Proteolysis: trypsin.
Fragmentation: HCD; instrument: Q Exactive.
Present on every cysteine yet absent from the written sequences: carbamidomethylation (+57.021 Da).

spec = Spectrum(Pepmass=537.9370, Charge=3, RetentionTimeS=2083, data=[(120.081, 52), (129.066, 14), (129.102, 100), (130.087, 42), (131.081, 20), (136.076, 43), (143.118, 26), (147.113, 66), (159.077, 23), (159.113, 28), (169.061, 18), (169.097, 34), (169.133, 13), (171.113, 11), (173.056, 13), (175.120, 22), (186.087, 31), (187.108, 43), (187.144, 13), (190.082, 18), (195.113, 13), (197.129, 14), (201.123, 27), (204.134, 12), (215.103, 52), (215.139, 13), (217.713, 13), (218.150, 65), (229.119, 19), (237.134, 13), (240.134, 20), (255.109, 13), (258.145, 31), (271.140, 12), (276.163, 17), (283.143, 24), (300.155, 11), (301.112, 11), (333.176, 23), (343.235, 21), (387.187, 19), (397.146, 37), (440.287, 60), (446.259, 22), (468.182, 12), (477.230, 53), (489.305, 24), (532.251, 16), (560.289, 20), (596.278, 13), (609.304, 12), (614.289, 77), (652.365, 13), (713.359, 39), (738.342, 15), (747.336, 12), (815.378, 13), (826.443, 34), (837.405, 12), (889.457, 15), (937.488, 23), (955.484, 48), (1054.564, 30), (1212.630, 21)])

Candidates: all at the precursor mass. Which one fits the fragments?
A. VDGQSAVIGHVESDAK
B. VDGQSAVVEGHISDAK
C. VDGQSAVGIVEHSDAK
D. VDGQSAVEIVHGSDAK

Option D.

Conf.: 99%
Marked peaks:
147.113 → y1
218.150 → y2
333.176 → y3
477.230 → y5
614.289 → y6
713.359 → y7
826.443 → y8
955.484 → y9
1212.630 → y12
215.103 → b2
129.102 → y1-H2O
130.087 → y1-NH3
201.123 → y2-NH3
596.278 → y6-H2O
187.108 → a2
240.134 → int(SAV-H2O)
258.145 → int(SAV)
300.155 → int(AVE)
301.112 → int(DGQ)
387.187 → int(SAVE)
397.146 → int(HGSD)